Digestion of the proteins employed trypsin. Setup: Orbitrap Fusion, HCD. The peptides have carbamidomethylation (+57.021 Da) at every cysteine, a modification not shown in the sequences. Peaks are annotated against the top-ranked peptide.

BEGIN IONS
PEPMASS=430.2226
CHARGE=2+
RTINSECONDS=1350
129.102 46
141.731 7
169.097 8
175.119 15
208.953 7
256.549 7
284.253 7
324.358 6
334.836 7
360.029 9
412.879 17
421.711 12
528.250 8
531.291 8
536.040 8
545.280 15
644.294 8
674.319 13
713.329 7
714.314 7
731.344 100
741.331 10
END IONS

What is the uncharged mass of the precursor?
The neutral mass is 858.431 Da, from (m/z − 1.00728) × 2.

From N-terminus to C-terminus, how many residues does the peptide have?
It has 7 residues.

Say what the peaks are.
y1 +R 175.119, y4 +QQN 545.280, y5 +E 674.319, y6 +G 731.344, y4-NH3 528.250, y6-H2O 713.329, y6-NH3 714.314, b2-NH3 169.097, precursor-NH3²⁺ 421.711

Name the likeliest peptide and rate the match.
KGEQQNR (confidence 99%)

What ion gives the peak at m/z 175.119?
The peak at m/z 175.119 is y1: the last residue (R), charge 1+.

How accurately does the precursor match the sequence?
Calculated m/z 430.2227 implies an error of -0.2 ppm.

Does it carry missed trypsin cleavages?
No cut occurred after K1, so the count is 1.

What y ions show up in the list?
y1, y4, y5 and y6.